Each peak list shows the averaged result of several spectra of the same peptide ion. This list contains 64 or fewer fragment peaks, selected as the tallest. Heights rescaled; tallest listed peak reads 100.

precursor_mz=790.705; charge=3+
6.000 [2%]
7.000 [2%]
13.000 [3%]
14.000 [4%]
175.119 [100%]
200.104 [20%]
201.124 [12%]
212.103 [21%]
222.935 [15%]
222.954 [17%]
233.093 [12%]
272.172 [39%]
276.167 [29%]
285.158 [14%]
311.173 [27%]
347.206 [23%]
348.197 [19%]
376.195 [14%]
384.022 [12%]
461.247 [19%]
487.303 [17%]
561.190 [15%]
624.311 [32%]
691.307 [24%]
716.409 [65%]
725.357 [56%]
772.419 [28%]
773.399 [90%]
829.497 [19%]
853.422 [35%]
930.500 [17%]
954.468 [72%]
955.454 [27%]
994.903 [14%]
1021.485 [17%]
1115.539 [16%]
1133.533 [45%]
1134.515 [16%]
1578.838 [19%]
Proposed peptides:
1. YDANNIYLAAQY[Oxidation]TQTYNATR (99%)
Molecular formula: C104H152N28O36
Calculated monoisotopic mass: 2369.0924 Da
Cleavages seen: 10 of 19
Order taken from the database: Y1-I6, Y7-Q11
Matched peaks: y1 175.119, y2 276.167, y3 347.206, y4 461.247, y5 624.311, y6 725.357, y7 853.422, y8 954.468, y9 1133.533, b6 691.307, b5-17 561.190, AQ internal 200.104, YLA internal 348.197

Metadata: The sample comes from Escherichia coli. Fragmentation was done with HCD.